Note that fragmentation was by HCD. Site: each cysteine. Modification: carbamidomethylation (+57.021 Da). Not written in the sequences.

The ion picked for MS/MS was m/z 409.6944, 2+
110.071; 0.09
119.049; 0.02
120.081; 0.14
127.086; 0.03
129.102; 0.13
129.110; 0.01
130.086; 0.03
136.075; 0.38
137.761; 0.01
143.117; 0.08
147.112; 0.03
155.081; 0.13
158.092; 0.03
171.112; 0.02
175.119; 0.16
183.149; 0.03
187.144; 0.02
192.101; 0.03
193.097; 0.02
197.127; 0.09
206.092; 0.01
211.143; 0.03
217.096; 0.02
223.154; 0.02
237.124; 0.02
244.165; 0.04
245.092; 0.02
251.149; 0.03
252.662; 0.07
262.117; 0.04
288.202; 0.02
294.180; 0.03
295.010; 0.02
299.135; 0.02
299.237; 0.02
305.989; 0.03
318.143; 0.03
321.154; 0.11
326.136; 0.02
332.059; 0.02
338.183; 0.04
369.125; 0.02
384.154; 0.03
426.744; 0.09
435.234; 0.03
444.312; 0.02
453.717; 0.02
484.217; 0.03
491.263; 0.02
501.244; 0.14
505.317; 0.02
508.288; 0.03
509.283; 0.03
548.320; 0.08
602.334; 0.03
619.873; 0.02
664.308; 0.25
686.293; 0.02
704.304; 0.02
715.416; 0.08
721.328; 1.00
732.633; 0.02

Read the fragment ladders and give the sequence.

Taking the precursor at m/z 409.6944 with its charge of 2+, we get a neutral mass of 817.374 Da.

y-ion series, C-terminus onward, starting at 19.018 (water plus a proton):
y1 175.119: +156.101 = R
y2 338.183: +163.064 = Y
y3 501.244: +163.061 = Y
y4 664.308: +163.064 = Y
y5 721.328: +57.020 = G
Gap between the last y ion and the whole peptide (MH+): 97.05 = P

Series: b; read from: N-terminus; start: a proton (1.007):
b2 155.081: +154.074 = a gap that may be G + P (this step gives no order)
b3 318.143: +163.062 = Y
The gap from the last b ion to the whole peptide (MH+, less water) is 482.23, which corresponds to unidentified residues

The matched sequence, PGYYYR, has a theoretical mass of 817.376 Da.

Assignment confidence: 98%
Annotation: 175.12 = y1, 338.18 = y2, 501.24 = y3, 664.31 = y4, 721.33 = y5, 155.08 = b2, 318.14 = b3, 158.09 = y1-NH3, 321.15 = y2-NH3, 484.22 = y3-NH3, 704.30 = y5-NH3, 127.09 = a2, 384.15 = GYY internal, 136.08 = imm(Y)